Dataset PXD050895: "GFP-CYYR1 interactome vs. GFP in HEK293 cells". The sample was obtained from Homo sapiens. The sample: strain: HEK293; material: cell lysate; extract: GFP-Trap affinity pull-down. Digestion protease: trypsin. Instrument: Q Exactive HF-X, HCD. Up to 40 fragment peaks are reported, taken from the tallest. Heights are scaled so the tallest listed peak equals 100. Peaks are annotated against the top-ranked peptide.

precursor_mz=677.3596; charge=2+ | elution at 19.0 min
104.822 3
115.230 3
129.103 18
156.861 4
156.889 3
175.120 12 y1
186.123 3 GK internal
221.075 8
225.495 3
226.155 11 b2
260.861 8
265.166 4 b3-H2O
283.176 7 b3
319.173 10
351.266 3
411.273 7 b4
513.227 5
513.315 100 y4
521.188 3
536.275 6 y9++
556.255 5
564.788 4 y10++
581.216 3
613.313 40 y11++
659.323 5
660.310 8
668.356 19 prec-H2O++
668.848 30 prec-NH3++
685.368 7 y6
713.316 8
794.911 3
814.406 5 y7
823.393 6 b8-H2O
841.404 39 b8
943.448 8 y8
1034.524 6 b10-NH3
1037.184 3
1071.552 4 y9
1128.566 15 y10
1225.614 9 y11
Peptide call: KPGKEEGDPLQR
Certainty: 99%
Modifications: none; Formula: C57H96N18O20; Theoretical neutral mass: 1352.7048 Da; Share of listed intensity explained: 76%; Taxon: Homo sapiens; Neutral mass: 1352.705 Da